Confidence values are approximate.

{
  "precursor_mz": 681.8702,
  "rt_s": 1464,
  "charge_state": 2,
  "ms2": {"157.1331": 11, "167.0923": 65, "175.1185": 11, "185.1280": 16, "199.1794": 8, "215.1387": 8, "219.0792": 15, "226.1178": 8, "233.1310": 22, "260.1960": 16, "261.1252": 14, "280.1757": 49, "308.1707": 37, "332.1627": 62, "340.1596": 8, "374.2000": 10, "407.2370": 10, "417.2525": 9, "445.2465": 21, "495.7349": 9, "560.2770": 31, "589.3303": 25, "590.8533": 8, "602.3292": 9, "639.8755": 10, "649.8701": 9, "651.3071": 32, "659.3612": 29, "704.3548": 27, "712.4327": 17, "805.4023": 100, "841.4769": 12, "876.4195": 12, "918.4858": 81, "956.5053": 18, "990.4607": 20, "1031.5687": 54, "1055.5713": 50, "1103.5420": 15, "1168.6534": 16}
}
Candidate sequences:
  LAM(ox)LLTDSQNIK (99%)
Elemental formula: C58H103N15O20S
Monoisotopic mass: 1361.7225 Da
Bonds covered: 7 of 11
Precursor neutral mass: 1361.726 Da
Order not fixed by the main ion series: L1-A2, S8-N10, I11-K12
Ions assigned:
mz,ion
805.4023,y7
918.4858,y8
332.1627,b3
1031.5687,y9
704.3548,y6
589.3303,y5
233.1310,internal M(ox)L-CO
445.2465,b4
185.1280,b2
260.1960,y2
219.0792,internal AM(ox)
1103.5420,b10
261.1252,internal M(ox)L
157.1331,a2
417.2525,a4
649.8701,precursor-CH4SO(2+)
215.1387,internal LT

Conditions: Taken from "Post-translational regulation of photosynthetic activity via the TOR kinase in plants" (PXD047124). The analysed material came from Nicotiana benthamiana. Conditions of this sample: material: leaf; treatment: biotin labelling; extract: streptavidin enrichment of biotinylated proteins. The proteins underwent trypsin digestion. Instrument: Q Exactive; fragmentation: HCD.